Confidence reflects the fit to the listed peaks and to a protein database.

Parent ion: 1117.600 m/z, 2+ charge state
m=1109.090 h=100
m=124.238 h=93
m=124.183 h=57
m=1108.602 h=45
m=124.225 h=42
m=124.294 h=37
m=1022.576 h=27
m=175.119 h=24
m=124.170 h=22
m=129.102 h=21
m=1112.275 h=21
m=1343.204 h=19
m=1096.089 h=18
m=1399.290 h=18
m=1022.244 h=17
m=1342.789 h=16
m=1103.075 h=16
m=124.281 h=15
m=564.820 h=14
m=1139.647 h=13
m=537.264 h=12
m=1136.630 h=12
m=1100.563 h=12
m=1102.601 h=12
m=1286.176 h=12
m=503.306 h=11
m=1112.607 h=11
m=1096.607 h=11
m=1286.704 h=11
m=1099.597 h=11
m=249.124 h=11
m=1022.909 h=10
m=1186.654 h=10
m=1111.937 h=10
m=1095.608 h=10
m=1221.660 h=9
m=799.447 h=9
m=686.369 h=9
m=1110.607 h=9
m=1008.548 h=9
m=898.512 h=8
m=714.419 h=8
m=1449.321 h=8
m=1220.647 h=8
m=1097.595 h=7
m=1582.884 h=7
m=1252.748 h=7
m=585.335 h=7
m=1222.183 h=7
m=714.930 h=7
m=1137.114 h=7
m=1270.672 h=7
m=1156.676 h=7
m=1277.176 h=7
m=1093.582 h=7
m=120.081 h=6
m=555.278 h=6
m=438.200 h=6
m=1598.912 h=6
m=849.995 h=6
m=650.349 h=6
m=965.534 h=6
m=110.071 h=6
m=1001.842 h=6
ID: FASGSSVGNSALGAIVLAEATRR (probable, 90%)
Mods: none
Elemental formula: C95H160N30O32
Theoretical neutral mass: 2233.1815 Da
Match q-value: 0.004
From protein: Fructose-bisphosphate aldolase (Amuc_0721, B2UQ23)
Stretches of unproven order: F1-A2, S3-V7, G8-N9, S10-L12, G13-E19, A20-R22
Annotation: F immonium at 120.08, y1 at 175.12, y4 at 503.31, y6-NH3 at 686.37, y14(2+) at 714.42, y7-NH3 at 799.45, y8-NH3 at 898.51, y21(2+) at 1008.55, p-H2O(2+) at 1108.60, p-NH3(2+) at 1109.09, y11-NH3 at 1139.65, y11 at 1156.68, y12-NH3 at 1252.75, y16 at 1598.91

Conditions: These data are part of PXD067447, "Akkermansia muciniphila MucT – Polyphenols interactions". The sample derives from Akkermansia muciniphila ATCC BAA-835. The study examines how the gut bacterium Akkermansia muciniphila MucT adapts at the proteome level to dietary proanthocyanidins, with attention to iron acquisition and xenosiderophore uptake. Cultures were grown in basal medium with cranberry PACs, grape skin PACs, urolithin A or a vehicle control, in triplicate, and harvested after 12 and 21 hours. Sample conditions: strain: MucT (ATCC BAA-835); material: cells; medium: basal medium; treatment: vehicle control; time: 12 h. The proteins had been digested by trypsin. Instrument: Orbitrap Exploris 480 (fragmentation by HCD).